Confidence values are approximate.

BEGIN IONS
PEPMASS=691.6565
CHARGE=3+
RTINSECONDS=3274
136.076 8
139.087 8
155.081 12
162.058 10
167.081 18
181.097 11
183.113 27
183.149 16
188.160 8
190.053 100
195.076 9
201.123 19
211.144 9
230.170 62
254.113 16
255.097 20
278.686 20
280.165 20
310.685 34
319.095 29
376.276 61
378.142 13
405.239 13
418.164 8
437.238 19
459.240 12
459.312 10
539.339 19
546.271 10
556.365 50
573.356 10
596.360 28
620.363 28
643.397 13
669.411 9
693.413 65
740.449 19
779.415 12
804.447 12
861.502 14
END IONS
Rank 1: [Acetyl]-M[Oxidation]EVEAAEARS[Phospho]PAPGYK[TMT6plex]
Match probability: 0.99
PTMs: acetylation on the N-terminus, oxidation on M1, phosphorylation on S10 and a TMT 6/10/11-plex tag on K16
Chemical formula: C83[13C]4H139N21[15N]O32PS
Theoretical neutral mass: 2071.9489 Da
Mass error: -0.6 ppm
Matched intensity: 51%
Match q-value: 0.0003
Protein match: Zinc finger protein 668 (ZNF668, Q96K58)
Location: 1-16
Neutral mass: 2071.948 Da
Peaks accounted for:
| m/z | ion |
|---|---|
| 190.053 | b1 |
| 693.413 | y4 |
| 230.170 | tag ion |
| 376.276 | y1 |
| 319.095 | b2 |
| 596.360 | y3 |
| 255.097 | b2-CH4SO |
| 539.339 | y2 |
| 861.502 | y6 |
| 155.081 | internal PG |
| 779.415 | y13-H3PO4²⁺ |
| 162.058 | a1 |
| 418.164 | b3 |
| 136.076 | Imm-Y |

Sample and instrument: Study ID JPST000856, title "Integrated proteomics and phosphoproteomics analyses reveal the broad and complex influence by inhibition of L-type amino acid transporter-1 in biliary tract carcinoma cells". Sample species: Homo sapiens. Cells treated with JPH203 for 1 day; proteins digested, TMT-labelled, phosphopeptides enriched by immobilized metal affinity chromatography (IMAC) or whole proteome analysed; fractionated; LC-MS/MS on Q Exactive with MS2-based TMT quantitation. Experimental condition: strain: KKU-100; material: biliary tract cancer cells; extract: IMAC phosphopeptide enrichment. Digestion: trypsin. Instrument used: Q Exactive.